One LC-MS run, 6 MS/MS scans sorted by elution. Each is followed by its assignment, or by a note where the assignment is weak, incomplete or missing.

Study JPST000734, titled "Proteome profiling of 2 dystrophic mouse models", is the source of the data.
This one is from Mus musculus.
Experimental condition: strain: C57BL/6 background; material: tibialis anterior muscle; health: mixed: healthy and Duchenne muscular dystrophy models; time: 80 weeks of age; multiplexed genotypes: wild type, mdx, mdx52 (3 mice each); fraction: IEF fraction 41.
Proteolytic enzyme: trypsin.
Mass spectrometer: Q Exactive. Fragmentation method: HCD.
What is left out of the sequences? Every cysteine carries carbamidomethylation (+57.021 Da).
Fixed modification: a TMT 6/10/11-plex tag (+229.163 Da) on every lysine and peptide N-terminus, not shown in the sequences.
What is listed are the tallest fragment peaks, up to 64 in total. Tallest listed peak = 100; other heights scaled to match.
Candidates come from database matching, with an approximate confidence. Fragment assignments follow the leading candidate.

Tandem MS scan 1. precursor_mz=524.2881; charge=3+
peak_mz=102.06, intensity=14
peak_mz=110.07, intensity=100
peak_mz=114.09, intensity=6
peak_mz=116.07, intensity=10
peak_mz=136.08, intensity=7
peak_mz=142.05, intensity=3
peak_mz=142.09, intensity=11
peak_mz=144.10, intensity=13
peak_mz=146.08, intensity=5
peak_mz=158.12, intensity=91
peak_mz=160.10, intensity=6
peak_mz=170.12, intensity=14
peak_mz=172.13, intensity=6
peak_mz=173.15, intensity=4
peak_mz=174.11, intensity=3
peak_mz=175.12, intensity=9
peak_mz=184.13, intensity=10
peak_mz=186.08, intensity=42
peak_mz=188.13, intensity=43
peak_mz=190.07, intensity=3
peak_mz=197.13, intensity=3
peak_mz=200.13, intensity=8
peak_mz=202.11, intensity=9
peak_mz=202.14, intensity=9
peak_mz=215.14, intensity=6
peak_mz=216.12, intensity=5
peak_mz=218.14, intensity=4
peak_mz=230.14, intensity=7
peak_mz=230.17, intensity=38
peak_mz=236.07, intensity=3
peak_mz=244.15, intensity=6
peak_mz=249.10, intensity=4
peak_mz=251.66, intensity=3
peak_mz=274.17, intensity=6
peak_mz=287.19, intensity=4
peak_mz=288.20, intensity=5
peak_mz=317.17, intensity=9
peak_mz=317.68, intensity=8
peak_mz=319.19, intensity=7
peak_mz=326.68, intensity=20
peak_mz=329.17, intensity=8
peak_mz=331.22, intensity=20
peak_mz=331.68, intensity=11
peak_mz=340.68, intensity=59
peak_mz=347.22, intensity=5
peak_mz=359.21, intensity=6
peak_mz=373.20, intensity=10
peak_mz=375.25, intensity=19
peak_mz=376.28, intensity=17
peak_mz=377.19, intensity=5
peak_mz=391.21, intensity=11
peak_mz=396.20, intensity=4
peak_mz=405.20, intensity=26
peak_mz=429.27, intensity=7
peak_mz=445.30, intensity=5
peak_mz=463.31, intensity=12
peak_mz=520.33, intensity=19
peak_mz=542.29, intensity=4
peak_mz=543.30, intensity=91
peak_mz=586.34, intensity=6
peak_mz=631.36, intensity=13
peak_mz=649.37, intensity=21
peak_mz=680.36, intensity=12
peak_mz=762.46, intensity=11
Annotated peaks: y1 +K (376.28) | y2 +S (463.31) | y3 +G (520.33) | y4 +Q[+0.9840] (649.37) | y5 +I (762.46) | b1 +T (331.22) | b3 +PD (543.30) | b4 +H (680.36) | b4(2+) (340.68) | b5(2+) +E (405.20) | y2-18 (445.30) | y3-18(2+) (251.66) | y4-18 (631.36) | b4-18(2+) (331.68) | b5-18(2+) (396.20) | immonium E (102.06) | immonium H (110.07) | tag ion (230.17)
Candidate sequences:
#1 TPDHEIQ[+0.9840]GSK | 0.99

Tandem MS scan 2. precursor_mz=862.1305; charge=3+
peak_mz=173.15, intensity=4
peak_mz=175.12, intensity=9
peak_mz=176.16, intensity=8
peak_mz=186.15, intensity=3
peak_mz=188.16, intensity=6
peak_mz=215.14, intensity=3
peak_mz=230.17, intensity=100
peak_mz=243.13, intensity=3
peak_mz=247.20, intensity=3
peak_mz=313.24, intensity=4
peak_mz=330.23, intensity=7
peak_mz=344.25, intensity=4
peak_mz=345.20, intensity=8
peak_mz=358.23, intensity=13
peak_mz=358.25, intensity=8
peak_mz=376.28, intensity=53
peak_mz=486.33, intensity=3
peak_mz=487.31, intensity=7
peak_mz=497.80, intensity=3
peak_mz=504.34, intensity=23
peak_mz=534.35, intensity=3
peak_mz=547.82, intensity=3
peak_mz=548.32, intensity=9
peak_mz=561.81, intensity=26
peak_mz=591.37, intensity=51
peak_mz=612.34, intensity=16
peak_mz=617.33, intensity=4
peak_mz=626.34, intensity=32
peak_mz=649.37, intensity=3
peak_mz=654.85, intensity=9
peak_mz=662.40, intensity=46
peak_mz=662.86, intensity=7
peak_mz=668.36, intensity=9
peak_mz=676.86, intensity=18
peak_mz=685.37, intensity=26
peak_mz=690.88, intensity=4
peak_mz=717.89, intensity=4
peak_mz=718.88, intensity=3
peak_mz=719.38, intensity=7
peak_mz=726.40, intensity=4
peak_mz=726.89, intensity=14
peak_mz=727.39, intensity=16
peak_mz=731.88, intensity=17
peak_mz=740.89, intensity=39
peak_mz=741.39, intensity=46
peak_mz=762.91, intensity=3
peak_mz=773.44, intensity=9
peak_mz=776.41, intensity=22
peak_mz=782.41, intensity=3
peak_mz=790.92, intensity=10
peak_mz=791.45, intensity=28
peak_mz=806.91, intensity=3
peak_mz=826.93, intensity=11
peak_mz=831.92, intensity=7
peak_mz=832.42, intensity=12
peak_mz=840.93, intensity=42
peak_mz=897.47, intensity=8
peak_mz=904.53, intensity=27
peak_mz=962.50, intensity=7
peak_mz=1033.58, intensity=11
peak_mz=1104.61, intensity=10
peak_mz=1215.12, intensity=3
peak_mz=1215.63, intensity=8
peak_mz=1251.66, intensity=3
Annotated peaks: y1 +R (175.12) | y9 (1033.58) | y10 +A (1104.61) | y14(2+) (731.88) | y22(3+) (719.38) | b1 +Q (358.23) | b10(2+) (561.81) | b11 +E (1251.66) | b11(2+) (626.34) | b12(2+) +T (676.86) | b14(2+) +GA (740.89) | b15(2+) +A (776.41) | y12-17 (1215.63) | b11-18(2+) (617.33) | a1 (330.23) | tag ion (230.17) | b14(2+) M+1 (741.39)
Candidate sequences:
#1 QAAGARGPSPETGAAAM[+15.9949]AE[+14.0157]SIIIR | 0.35

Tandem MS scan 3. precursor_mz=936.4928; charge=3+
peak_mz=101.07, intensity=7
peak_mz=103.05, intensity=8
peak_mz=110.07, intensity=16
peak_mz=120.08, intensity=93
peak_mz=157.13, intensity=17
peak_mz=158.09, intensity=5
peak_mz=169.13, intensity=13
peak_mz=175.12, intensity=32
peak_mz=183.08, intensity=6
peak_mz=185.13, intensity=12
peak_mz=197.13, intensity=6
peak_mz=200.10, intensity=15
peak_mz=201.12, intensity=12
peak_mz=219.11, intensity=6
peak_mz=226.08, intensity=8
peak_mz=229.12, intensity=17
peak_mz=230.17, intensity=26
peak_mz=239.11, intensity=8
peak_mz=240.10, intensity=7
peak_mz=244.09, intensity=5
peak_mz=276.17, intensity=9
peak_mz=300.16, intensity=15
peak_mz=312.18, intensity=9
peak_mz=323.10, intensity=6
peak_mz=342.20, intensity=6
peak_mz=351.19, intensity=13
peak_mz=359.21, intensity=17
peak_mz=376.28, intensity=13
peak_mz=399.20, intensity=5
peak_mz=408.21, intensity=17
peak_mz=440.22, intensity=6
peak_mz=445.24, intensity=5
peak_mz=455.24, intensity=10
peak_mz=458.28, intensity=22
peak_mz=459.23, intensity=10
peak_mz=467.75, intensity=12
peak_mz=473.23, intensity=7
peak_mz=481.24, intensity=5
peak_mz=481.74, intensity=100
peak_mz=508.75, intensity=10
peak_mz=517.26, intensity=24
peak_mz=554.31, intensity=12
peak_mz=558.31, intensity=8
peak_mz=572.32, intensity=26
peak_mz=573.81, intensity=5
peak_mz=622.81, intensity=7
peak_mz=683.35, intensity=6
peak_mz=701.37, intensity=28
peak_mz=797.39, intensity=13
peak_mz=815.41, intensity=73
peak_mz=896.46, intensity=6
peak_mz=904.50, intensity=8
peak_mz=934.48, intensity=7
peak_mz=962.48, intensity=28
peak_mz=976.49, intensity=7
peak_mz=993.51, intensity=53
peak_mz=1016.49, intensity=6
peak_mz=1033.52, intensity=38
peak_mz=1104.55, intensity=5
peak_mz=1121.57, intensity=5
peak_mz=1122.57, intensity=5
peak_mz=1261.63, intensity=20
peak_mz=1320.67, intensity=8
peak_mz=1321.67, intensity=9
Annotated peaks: y1 +R (175.12) | y2 +H (312.18) | y3 +E[+14.0157] (455.24) | y4 +V (554.31) | y5 +E (683.35) | y6 +N (797.39) | y6(2+) (399.20) | y7 +V (896.46) | y8 +P (993.51) | y9 +Q (1121.57) | y11 +AQ (1320.67) | b1 +E (359.21) | b2 +V (458.28) | b3 +N (572.32) | b4 +E (701.37) | b5 +N (815.41) | b6 +F (962.48) | b7 +A (1033.52) | b9 +ID (1261.63) | y1-17 (158.09) | y3-18(2+) (219.11) | y7-17(2+) (440.22) | y8-17 (976.49) | y9-17 (1104.55) | b7-17 (1016.49) | a6 (934.48) | int AI-28 (157.13) | int PV-28 (169.13) | int AI (185.13) | int PV (197.13) | int AQ (200.10) | int ID-28 (201.12) | int NE-18 (226.08) | int ID (229.12) | int NE (244.09) | int AID (300.16) | int IDL (342.20) | immonium Q (101.07) | immonium H (110.07) | immonium F (120.08) | tag ion (230.17) | y9 M+1 (1122.57) | y11 M+1 (1321.67)
Candidate sequences:
#1 EVNENFAIDLIAQQPVNEVE[+14.0157]HR | 0.90

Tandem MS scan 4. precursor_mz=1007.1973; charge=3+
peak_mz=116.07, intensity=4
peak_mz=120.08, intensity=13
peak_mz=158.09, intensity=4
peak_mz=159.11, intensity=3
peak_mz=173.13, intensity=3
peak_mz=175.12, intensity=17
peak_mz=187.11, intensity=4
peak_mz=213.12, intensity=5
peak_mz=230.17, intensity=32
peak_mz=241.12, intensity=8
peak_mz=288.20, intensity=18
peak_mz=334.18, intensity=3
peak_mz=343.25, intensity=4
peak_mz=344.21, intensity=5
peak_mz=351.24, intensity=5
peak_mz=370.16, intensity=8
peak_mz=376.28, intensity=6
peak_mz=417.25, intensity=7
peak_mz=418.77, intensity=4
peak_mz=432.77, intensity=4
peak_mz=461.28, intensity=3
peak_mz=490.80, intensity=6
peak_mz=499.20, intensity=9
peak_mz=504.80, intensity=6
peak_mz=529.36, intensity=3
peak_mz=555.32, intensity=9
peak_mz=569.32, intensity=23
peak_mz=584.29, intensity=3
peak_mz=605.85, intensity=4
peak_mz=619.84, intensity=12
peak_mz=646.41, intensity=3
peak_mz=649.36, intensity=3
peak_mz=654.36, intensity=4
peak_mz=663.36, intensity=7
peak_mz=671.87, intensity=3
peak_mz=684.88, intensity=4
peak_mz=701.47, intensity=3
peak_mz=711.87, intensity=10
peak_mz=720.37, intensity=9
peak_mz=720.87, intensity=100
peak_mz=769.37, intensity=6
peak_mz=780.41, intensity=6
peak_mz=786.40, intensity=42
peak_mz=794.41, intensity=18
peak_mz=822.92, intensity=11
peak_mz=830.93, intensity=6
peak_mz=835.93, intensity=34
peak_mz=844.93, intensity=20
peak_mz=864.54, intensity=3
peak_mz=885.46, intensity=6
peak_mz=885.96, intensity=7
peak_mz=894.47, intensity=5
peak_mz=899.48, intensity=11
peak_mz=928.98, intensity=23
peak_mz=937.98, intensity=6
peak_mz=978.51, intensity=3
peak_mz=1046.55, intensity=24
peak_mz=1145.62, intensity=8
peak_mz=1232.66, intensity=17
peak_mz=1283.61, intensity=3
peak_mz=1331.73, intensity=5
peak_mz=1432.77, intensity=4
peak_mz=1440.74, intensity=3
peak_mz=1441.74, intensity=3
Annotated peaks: y1 +R (175.12) | y2 +L (288.20) | y3 +E (417.25) | y6 +PE[+14.0157]E (786.40) | y7 +I (899.48) | y8 +F (1046.55) | y9 +V (1145.62) | y10 +S (1232.66) | y11 +V (1331.73) | y12 +T (1432.77) | b1 +N (344.21) | b2 +K (701.47) | b2(2+) (351.24) | b3 +Y (864.54) | b3(2+) (432.77) | b4(2+) +G (461.28) | b5(2+) +S (504.80) | b6(2+) +E (569.32) | b7(2+) +T (619.84) | b8(2+) +S (663.36) | b9 +D (1440.74) | b9(2+) (720.87) | b10(2+) +F (794.41) | b11(2+) +T (844.93) | b12(2+) +V (894.47) | b13(2+) +S (937.98) | y1-17 (158.09) | y6-17 (769.37) | b8-18(2+) (654.36) | b9-18(2+) (711.87) | b11-18(2+) (835.93) | b12-18(2+) (885.46) | b13-18(2+) (928.98) | b14-18(2+) (978.51) | int VS-28 (159.11) | int VS (187.11) | int PE[+14.0157]-28 (213.12) | int PE[+14.0157] (241.12) | int SVF (334.18) | int PE[+14.0157]E (370.16) | int PE[+14.0157]EE (499.20) | immonium F (120.08) | tag ion (230.17) | b12-18(2+) M+1 (885.96) | b9 M+1 (1441.74)
Candidate sequences:
#1 NKYGSETSDFTVSVFIPE[+14.0157]EELR | 0.45
#2 NKYGSETSDFTVSVFIPEE[+14.0157]ELR | 0.45
The doubt is over which residue is modified.

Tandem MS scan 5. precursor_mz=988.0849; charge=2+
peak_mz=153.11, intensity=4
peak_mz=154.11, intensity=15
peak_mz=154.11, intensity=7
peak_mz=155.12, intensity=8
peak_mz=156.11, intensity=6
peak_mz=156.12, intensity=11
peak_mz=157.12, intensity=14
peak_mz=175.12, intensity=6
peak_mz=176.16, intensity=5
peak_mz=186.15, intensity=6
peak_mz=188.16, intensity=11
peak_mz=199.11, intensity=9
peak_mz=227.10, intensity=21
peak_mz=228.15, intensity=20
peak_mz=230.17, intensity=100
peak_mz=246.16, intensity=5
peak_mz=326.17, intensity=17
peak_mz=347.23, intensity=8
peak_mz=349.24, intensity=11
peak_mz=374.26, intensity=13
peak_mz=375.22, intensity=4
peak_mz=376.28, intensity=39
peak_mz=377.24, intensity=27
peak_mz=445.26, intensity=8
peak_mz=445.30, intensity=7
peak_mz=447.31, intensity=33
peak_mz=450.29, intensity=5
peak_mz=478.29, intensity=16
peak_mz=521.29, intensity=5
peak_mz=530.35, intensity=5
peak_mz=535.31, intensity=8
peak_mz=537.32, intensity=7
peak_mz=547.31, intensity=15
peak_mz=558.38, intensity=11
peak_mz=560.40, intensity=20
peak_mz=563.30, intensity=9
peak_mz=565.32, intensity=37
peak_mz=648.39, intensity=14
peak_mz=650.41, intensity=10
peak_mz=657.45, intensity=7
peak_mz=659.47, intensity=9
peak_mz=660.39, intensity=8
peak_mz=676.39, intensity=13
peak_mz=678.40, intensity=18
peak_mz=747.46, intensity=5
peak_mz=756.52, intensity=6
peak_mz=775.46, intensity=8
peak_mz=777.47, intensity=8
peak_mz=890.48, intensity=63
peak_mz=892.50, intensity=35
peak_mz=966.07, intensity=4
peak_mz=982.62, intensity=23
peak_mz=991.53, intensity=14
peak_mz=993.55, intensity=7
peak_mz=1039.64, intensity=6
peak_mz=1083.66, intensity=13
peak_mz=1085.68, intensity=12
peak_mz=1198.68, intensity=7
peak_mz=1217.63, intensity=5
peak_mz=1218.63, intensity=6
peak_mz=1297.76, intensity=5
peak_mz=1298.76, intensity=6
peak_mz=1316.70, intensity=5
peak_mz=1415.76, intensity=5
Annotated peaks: y1 +K (376.28) | y2 +A (447.31) | y3 +L (560.40) | y4 +V (659.47) | y8 (1085.68) | b3 +YT[-18.0106]S (563.30) | b4 +I (676.39) | b5 +V (775.46) | b6 +D (890.48) | b7 +T (991.53) | b9 +PE (1217.63) | b10 +V (1316.70) | b11 +V (1415.76) | a3 (535.31) | a4 (648.39) | a5 (747.46) | int PEV (326.17) | tag ion (230.17) | b9 M+1 (1218.63)
Candidate sequences:
#1 YT[-18.0106]SIVDTPEVVLAK | 0.35
#2 YTS[-18.0106]IVDTPEVVLAK | 0.35
The doubt is over which residue is modified.

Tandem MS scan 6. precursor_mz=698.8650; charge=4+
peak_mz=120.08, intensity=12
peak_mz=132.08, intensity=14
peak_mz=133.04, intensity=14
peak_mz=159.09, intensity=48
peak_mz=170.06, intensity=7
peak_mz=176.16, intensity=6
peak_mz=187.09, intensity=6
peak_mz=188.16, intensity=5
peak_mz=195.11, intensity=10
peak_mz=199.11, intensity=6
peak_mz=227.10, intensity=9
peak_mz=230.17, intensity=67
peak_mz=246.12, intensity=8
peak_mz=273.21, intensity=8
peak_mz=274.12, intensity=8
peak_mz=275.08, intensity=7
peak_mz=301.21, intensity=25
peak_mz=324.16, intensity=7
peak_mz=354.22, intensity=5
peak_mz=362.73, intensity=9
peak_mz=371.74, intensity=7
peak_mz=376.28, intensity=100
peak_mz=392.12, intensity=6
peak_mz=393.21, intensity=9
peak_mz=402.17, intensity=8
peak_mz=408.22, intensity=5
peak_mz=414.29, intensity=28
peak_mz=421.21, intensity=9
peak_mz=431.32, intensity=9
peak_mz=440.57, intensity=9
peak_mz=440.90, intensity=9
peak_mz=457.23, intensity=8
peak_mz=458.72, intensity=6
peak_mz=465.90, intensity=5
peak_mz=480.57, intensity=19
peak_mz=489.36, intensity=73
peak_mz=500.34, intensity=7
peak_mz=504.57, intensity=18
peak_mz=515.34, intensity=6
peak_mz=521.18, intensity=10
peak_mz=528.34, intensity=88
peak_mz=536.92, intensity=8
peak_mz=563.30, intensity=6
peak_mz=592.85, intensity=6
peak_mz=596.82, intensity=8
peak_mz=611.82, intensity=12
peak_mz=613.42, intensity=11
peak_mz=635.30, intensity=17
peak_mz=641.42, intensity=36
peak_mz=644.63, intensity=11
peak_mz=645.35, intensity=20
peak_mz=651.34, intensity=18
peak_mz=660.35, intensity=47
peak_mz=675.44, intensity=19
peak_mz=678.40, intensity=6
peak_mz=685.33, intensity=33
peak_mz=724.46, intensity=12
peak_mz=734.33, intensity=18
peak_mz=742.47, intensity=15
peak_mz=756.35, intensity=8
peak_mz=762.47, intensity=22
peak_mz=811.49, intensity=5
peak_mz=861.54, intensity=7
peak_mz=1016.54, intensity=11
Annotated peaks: y1 +K (376.28) | y2 +L (489.36) | y3 +W (675.44) | y4 +S (762.47) | y5 +V (861.54) | y7(2+) +PE[+37.9559] (563.30) | y8(2+) +P (611.82) | y9(2+) +P (660.35) | b1 +A (301.21) | b2 +L (414.29) | b3 +N (528.34) | b4 +L (641.42) | b5 +T (742.47) | b7 +CN (1016.54) | y9-18(2+) (651.34) | b5-18 (724.46) | a1 (273.21) | a3 (500.34) | a4 (613.42) | int PP (195.11) | int SW-28 (246.12) | int SW (274.12) | int CN (275.08) | immonium C(cam) (133.04) | immonium W (159.09) | tag ion (230.17)
Candidate sequences:
#1 ALNLTCNVWGDPPPEVSWLK with a potassium ion in place of a proton (+37.956 Da); the site is not settled | 0.90